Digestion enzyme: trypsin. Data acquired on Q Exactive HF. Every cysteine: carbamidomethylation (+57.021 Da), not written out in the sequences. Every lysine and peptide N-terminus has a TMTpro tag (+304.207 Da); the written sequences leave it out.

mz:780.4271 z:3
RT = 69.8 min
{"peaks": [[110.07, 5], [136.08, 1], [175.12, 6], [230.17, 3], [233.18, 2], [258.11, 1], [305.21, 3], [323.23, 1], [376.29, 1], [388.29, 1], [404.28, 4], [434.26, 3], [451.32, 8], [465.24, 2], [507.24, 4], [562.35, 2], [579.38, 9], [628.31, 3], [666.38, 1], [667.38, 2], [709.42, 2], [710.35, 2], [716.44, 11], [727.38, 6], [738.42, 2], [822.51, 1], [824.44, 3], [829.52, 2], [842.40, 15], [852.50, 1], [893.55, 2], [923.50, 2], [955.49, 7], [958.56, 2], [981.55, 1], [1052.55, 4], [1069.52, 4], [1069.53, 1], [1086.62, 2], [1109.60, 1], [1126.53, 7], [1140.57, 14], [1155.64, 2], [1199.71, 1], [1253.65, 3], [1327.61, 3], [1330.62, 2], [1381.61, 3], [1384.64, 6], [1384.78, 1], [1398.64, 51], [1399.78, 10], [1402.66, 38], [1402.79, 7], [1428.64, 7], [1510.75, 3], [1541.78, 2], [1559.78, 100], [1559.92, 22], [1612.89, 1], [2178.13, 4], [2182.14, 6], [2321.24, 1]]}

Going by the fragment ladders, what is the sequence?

The precursor appears at m/z 780.4271 with charge 3+; its neutral mass is 2338.259 Da.

y ladder, read from the C-terminal end, beginning with water plus a proton (19.018):
y1 451.32: +432.30 = K(+304.21)
y2 579.38: +128.06 = Q
y3 716.44: +137.06 = H
y4 829.52: +113.08 = L/I
y5 958.56: +129.04 = E
y6 1086.62: +128.06 = Q
y7 1199.71: +113.09 = L/I
y9 1384.78: +185.07 = possibly A + N, or G + Q (order not shown)
y11 1612.89: +228.11 = possibly D + L/I, or E + V, or M + P (order not shown)
From the last y ion up to MH+: 726.38 = a gap of unknown composition

The b ions, taken from the N-terminus, build up from a proton (1.007):
b1 465.24: +464.23 = C(+57.02) with the terminal +304.21
b2 628.31: +163.07 = Y
b3 727.38: +99.07 = V
b4 842.40: +115.02 = D
b5 955.49: +113.09 = L/I
b6 1069.53: +114.04 = N
b7 1140.57: +71.04 = A
b8 1253.65: +113.08 = L/I
b10 1510.75: +257.10 = possibly A + W, or C(+57.02) + P, or E + Q (order not shown)

It matches CYVDINALQELHQK, which is 2338.260 Da by calculation. These steps cannot tell L from I.

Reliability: 99%
Peak identities: y1 at 451.32, y2 at 579.38, y3 at 716.44, y4 at 829.52, y5 at 958.56, y6 at 1086.62, y7 at 1199.71, y9 at 1384.78, y11 at 1612.89, b1 at 465.24, b2 at 628.31, b3 at 727.38, b4 at 842.40, b5 at 955.49, b6 at 1069.53, b7 at 1140.57, b8 at 1253.65, b10 at 1510.75, y2-NH3 at 562.35, immonium H at 110.07, immonium Y at 136.08, whole tag at 305.21